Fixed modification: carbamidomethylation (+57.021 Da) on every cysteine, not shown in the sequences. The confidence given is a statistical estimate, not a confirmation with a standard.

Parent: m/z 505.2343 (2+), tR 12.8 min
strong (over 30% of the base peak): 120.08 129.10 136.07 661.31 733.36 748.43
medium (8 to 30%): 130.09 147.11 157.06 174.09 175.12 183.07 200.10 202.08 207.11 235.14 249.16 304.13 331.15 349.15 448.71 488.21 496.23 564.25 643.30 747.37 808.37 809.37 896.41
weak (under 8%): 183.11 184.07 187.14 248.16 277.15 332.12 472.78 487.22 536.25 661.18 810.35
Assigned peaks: 147.11: y1; 564.25: y5; 661.31: y6; 331.15: y6++; 808.37: y7; 202.08: b2; 349.15: b3; 129.10: y1-H2O; 130.09: y1-NH3; 643.30: y6-H2O; 184.07: b2-H2O; 332.12: b3-NH3; 174.09: a2; 496.23: prec-H2O++; 120.08: imm. F
First choice: NSFPNDTSK [99%]
PTMs: none
Formula: C42H64N12O17
Mass error: +2.8 ppm
Explained intensity: 51%
Bond coverage: 4 of 8
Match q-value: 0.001
Species: Caenorhabditis elegans
Neutral mass: 1008.454 Da

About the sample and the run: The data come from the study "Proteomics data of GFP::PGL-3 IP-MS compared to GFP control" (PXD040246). The sample derives from Caenorhabditis elegans. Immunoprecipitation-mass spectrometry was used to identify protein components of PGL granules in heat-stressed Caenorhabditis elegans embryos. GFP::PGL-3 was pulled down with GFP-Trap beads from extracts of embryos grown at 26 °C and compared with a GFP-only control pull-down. Proteins were digested with trypsin. Measured on Orbitrap Exploris 480 (HCD).